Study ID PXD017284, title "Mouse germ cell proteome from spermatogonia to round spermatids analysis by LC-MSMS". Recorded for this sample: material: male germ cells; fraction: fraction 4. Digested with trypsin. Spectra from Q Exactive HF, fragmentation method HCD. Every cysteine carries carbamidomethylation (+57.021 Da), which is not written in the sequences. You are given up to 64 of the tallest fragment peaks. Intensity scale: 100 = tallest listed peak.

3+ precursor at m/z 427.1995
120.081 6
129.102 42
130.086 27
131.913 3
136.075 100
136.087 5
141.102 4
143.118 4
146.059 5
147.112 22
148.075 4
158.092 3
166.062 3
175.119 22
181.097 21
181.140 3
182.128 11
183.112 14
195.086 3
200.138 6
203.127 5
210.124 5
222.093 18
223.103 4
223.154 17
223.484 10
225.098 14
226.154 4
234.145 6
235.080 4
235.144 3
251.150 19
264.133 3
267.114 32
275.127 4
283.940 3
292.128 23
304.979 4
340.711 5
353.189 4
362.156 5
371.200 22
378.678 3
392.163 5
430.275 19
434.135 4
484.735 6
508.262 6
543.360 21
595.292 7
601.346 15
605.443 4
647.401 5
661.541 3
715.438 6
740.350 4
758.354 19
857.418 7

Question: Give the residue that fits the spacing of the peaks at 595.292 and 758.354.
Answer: The interval measures 163.062 and matches tyrosine (Y), residue mass 163.063.

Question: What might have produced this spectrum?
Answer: {"MYQVYSHHSK": 0.99}

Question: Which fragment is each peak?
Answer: y1-H2O at 129.10; y1-NH3 at 130.09; immonium Y at 136.08; y1 at 147.11; SH internal at 225.10; y2 at 234.15; YQ-CO internal at 264.13; a2 at 267.11; YQ internal at 292.13; y3-H2O at 353.19; SHH internal at 362.16; y3 at 371.20; y8-NH3(2+) at 484.74; y4 at 508.26; y5 at 595.29; y6-H2O at 740.35; y6 at 758.35; y7 at 857.42

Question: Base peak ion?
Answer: Ion: immonium Y. m/z: 136.075. Corresponds to the immonium ion of tyrosine.

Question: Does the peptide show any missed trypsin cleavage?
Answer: Count: 0.